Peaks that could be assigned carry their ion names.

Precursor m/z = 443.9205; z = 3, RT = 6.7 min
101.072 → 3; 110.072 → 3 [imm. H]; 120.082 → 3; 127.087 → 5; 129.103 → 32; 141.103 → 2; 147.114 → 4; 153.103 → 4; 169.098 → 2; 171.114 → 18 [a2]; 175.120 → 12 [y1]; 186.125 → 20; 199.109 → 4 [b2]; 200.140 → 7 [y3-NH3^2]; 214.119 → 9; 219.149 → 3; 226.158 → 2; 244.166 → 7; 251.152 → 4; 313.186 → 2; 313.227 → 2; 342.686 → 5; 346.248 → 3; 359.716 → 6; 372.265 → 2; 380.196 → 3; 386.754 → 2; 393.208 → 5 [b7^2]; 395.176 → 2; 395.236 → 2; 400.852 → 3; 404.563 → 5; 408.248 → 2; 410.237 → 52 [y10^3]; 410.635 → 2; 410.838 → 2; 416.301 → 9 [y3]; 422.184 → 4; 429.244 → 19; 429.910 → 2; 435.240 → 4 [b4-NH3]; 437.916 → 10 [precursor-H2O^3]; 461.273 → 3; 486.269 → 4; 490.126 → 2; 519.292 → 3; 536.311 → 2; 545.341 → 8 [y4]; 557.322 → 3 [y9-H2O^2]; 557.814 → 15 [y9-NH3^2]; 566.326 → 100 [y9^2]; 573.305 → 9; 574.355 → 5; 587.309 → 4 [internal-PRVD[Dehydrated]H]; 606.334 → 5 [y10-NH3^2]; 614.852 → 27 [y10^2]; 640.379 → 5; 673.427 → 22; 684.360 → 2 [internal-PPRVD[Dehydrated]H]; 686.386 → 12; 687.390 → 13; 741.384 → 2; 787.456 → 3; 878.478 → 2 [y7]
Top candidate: TPPRVD[Dehydrated]HEKIR 0.85
Mods: dehydration on D6
Elemental formula: C58H96N20O16
Precursor mass error: +6.3 ppm
Explained intensity: 53%
Bond coverage: 6 of 10
Source protein: Sulfite reductase (NADPH) (DEACI_0669, A0A8S0X3E4)
Position in protein: 187-197
Taxon: Acididesulfobacillus acetoxydans

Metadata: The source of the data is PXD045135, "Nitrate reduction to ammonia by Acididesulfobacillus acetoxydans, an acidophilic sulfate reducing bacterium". Biological source: Acididesulfobacillus acetoxydans. The sample: strain: DSM 29876; material: cells; medium: anoxic basal medium with glycerol and yeast extract; time: mid-exponential phase; treatment: sulfate as electron acceptor (20 mM sulfate). Enzyme used for proteolysis: trypsin. Instrument and fragmentation method: Orbitrap Exploris 480, HCD.